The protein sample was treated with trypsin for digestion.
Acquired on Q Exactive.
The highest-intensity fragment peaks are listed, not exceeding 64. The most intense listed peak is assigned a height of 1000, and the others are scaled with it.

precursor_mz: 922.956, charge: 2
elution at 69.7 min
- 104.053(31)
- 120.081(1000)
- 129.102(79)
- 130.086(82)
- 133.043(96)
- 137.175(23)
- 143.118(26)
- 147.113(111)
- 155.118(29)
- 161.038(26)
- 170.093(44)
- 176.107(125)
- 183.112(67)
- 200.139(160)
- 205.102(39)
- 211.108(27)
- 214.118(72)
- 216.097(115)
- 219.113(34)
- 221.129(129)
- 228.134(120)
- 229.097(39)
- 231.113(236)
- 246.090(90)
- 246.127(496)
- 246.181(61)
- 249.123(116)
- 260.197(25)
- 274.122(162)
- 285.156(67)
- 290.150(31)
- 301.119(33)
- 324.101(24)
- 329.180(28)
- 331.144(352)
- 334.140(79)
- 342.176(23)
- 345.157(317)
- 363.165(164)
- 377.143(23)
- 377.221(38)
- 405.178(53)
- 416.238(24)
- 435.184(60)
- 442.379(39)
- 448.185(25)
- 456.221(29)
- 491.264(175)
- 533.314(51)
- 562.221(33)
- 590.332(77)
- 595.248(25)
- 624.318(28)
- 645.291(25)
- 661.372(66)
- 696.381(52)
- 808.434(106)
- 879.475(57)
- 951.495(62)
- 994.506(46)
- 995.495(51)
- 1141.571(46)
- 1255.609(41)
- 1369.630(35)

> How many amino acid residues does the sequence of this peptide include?
16 residues.

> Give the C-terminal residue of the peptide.
K, that is, lysine.

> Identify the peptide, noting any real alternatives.
* FTNLNNFDAFAVNMVK	0.99

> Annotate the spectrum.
[(104.053, "M immonium"), (120.081, "F immonium"), (129.102, "y1-H2O"), (130.086, "y1-NH3"), (147.113, "y1"), (200.139, "int NL-CO"), (214.118, "int VN"), (216.097, "int TN"), (219.113, "int AF"), (221.129, "a2"), (228.134, "int NL"), (231.113, "b2-H2O"), (246.090, "int NM"), (246.181, "y2"), (249.123, "b2"), (285.156, "int AVN"), (290.150, "int AFA"), (329.180, "int TNL"), (334.140, "int FDA"), (342.176, "int NLN"), (345.157, "b3-H2O"), (363.165, "b3"), (377.143, "int NFD"), (377.221, "y3"), (405.178, "int DAFA"), (448.185, "int NFDA"), (456.221, "int NLNN"), (491.264, "y4"), (590.332, "y5"), (661.372, "y6"), (808.434, "y7"), (879.475, "y8"), (994.506, "y9"), (1141.571, "y10"), (1255.609, "y11")]

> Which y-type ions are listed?
y1, y2, y3, y4, y5, y6, y7, y8, y9, y10 and y11.

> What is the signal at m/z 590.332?
m/z 590.332 is identified as y5, representing the last 5 residues (VNMVK), charge 1+.

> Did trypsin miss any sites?
No missed sites.